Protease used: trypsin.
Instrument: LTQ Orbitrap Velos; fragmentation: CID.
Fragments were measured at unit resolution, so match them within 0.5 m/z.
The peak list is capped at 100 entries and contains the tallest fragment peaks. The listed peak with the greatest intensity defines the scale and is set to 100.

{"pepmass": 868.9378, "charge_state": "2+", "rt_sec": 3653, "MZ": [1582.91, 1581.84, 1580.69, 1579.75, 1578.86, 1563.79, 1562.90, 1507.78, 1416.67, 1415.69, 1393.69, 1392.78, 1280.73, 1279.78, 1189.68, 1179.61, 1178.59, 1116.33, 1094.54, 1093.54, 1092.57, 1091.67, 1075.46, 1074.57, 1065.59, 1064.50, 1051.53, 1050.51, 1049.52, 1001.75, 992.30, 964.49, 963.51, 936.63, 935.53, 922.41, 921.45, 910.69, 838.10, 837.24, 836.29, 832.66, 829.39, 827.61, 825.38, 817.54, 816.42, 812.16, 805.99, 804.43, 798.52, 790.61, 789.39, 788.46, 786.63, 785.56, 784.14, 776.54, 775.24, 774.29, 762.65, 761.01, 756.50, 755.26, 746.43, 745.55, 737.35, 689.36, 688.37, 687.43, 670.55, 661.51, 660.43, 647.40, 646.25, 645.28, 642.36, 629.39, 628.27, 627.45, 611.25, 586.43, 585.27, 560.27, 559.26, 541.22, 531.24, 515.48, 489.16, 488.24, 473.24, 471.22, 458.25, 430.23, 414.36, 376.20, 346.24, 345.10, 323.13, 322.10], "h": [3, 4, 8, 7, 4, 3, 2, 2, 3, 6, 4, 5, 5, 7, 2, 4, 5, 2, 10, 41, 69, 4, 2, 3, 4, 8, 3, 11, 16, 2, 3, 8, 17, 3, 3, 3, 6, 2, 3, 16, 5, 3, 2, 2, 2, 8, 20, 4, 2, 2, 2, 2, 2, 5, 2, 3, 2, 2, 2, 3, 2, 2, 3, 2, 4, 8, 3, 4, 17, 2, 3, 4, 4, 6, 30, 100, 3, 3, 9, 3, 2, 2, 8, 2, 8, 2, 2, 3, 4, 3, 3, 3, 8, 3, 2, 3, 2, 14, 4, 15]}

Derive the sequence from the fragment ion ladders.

The precursor, m/z 868.9378 with charge state 2+, has neutral mass 1735.861 Da.

The y ions, taken from the C-terminus, build up from water plus a proton (19.018):
y2 322.10: +303.08 = a gap that may be F + R, or M(+15.99) + R (this step gives no order)
y? 645.28: +323.18 = a gap that may be C(+57.02) + Y, or H + W (this step gives no order)
y? 774.29: +129.01 = E
y? 921.45: +147.16 = F
y? 1049.52: +128.07 = a gap that may be Q, or A + G (this step gives no order)
y? 1178.59: +129.07 = E
y? 1392.78: +214.19 = a gap that may be D + V, or L/I + T (this step gives no order)
The gap from the last y ion to the whole peptide (MH+) is 344.09, which corresponds to D with the terminal +229.16

b series, N-terminal residue first, counted from a proton (1.007):
b1 345.10: +344.09 = D with the terminal +229.16
b2 458.25: +113.15 = L/I
b3 559.26: +101.01 = T
b4 688.37: +129.11 = E
b5 745.55: +57.18 = G
b6 816.42: +70.87 = A
b7 963.51: +147.09 = F
b8 1092.57: +129.06 = E
b9 1189.68: +97.11 = P
b11 1415.69: +226.01 = a gap that may be E + P, or L/I + L/I (this step gives no order)
b12 1562.90: +147.21 = F
Subtracting water and the last b ion from MH+: 155.96 = R

These steps get as far as [+229.1629]-DLTEGAFEP[226.01 Da]FR, leaving the gaps open. L = Leu or Ile.

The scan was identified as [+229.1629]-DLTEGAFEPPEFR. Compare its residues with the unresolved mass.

PE weighs 226.095, for the gap of 226.01.
Whole peptide: calculated 1735.862 Da, measured 1735.861.

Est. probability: 99%
Explained peaks: 322.10 -> y_2; 345.10 -> b_1; 430.23 -> a_2; 458.25 -> b_2; 541.22 -> b_3-H2O; 559.26 -> b_3; 560.27 -> b_3 iso1; 628.27 -> y_5-NH3; 629.39 -> y_5-NH3 iso1; 645.28 -> y_5; 646.25 -> y_5 iso1; 660.43 -> a_4; 688.37 -> b_4; 689.36 -> b_4 iso1; 745.55 -> b_5; 746.43 -> b_5 iso1; 774.29 -> y_6; 775.24 -> y_6 iso1; 788.46 -> a_6; 816.42 -> b_6; 817.54 -> b_6 iso1; 921.45 -> y_7; 922.41 -> y_7 iso1; 935.53 -> a_7; 963.51 -> b_7; 964.49 -> b_7 iso1; 1049.52 -> y_9; 1050.51 -> y_9 iso1; 1074.57 -> b_8-H2O; 1075.46 -> b_8-H2O iso1; 1092.57 -> b_8; 1093.54 -> b_8 iso1; 1178.59 -> y_10; 1179.61 -> y_10 iso1; 1189.68 -> b_9; 1392.78 -> y_12; 1393.69 -> y_12 iso1; 1415.69 -> b_11; 1416.67 -> b_11 iso1; 1562.90 -> b_12; 1563.79 -> b_12 iso1